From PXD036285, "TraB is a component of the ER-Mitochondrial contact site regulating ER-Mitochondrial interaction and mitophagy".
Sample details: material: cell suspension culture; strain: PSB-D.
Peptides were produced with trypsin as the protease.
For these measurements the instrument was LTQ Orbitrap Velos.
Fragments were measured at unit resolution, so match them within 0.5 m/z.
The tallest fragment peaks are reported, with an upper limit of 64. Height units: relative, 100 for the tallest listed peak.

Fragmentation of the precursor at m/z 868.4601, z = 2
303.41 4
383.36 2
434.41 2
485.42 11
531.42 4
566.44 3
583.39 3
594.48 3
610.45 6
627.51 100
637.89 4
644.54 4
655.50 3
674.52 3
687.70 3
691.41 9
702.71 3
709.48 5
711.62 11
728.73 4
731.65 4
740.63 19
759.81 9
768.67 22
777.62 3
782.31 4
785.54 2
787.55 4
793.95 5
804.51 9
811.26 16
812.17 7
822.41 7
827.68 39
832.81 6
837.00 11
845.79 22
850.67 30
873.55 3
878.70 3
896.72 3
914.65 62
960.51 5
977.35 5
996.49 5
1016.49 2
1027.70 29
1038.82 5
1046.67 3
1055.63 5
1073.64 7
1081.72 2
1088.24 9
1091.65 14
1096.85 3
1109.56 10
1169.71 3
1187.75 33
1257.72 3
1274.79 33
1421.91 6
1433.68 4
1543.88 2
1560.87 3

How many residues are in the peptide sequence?
15 residues.

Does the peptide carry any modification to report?
Yes, carbamidomethylation on C6.

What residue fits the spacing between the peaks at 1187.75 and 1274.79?
With a residue mass of 87.03, serine (S) matches the gap of 87.04.

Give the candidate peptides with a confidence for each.
LSNFSC(cam)LSSLPNLKR (99%)

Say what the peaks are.
y2 303.41
a4 434.41
b5-H2O 531.42
y10 2+ 594.48
y5-NH3 610.45
y5 627.51
y11 2+ 637.89
b6-H2O 691.41
b6 709.48
y12 2+ 711.62
y6 740.63
y13 2+ 768.67
b7-H2O 804.51
b7 822.41
y7 827.68
y8-H2O 896.72
y8 914.65
b9 996.49
y9 1027.70
a10 1081.72
b10-H2O 1091.65
b10 1109.56
y10-H2O 1169.71
y10 1187.75
y11-NH3 1257.72
y11 1274.79
y12 1421.91
b13 1433.68
b14-H2O 1543.88

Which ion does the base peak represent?
m/z 627.51 is identified as y5, representing the last 5 residues (PNLKR), charge 1+.

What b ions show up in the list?
b6, b7, b9, b10 and b13.

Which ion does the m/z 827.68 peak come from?
That's y7 at m/z 827.68, in other words the last 7 residues (SLPNLKR), charge 1+.